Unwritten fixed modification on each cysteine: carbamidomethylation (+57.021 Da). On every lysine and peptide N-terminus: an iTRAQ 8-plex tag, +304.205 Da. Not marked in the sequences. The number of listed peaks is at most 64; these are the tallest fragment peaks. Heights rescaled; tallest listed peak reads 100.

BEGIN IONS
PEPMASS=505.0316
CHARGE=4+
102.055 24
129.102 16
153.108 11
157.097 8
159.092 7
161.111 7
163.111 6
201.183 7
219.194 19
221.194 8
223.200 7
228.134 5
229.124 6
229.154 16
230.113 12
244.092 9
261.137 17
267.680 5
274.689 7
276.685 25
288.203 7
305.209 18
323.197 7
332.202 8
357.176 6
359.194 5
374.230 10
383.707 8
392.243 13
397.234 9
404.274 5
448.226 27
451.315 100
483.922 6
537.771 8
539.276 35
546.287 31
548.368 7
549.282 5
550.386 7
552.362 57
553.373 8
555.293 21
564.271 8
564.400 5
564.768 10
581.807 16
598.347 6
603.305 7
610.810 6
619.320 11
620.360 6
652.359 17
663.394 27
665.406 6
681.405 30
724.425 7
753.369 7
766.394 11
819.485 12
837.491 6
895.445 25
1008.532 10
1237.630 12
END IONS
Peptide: SM(+15.99)INELTAGVETK [0.99]
Calculated monoisotopic mass: 2016.1023 Da | Share of listed intensity explained: 56% | Bond coverage: 11 of 12 | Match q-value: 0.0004 | Protein: Uncharacterized protein (PHATRDRAFT_54686, B7G2A6)
Explained peaks: 102.055 (imm. E); 129.102 (int GV-CO); 157.097 (int GV); 228.134 (int IN); 230.113 (int TAG); 244.092 (int NE); 267.680 (y2-H2O++); 276.685 (y2++); 305.209 (cleaved tag); 332.202 (y3-H2O++); 357.176 (int INE); 392.243 (b1+); 451.315 (y1+); 539.276 (b2+); 552.362 (y2+); 652.359 (b3+); 663.394 (y3-H2O+); 681.405 (y3+); 766.394 (b4+); 819.485 (y5-H2O+); 837.491 (y5+); 895.445 (b5+); 1008.532 (b6+); 1237.630 (b9+)

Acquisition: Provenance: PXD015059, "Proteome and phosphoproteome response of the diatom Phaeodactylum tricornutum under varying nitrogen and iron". The sample under study is from Phaeodactylum tricornutum. Conditions of this sample: material: cells. The protease used was trypsin. Tandem mass spectra were obtained on LTQ Orbitrap Velos.